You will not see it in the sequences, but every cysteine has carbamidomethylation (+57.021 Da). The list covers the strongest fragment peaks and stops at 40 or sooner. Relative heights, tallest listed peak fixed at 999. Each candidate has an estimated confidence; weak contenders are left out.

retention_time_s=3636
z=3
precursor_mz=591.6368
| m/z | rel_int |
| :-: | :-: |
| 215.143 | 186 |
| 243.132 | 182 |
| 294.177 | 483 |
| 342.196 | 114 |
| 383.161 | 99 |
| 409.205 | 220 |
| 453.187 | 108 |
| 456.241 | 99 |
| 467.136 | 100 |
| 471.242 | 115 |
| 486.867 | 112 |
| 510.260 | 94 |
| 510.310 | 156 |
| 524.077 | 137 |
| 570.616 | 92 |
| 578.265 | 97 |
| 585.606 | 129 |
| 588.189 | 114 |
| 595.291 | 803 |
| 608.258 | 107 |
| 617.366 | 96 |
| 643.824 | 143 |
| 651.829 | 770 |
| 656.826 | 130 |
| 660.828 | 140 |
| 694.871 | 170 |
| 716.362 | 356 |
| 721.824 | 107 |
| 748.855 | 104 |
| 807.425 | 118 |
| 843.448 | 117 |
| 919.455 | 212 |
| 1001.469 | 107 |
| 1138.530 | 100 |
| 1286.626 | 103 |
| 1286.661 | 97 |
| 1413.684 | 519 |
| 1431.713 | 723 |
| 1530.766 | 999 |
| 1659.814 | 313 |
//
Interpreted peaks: 215.143 a2; 243.132 b2; 342.196 b3; 471.242 b4; 651.829 y12++; 716.362 y13++; 1413.684 y13-H2O; 1431.713 y13; 1530.766 y14
Interpretation: ELVEDLRAALQSSDAR 0.60
Neutral mass: 1771.889 Da

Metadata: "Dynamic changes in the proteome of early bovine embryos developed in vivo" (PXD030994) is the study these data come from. Derived from Bos taurus. Proteins were digested with trypsin. The experiment used timsTOF Pro as its mass spectrometer.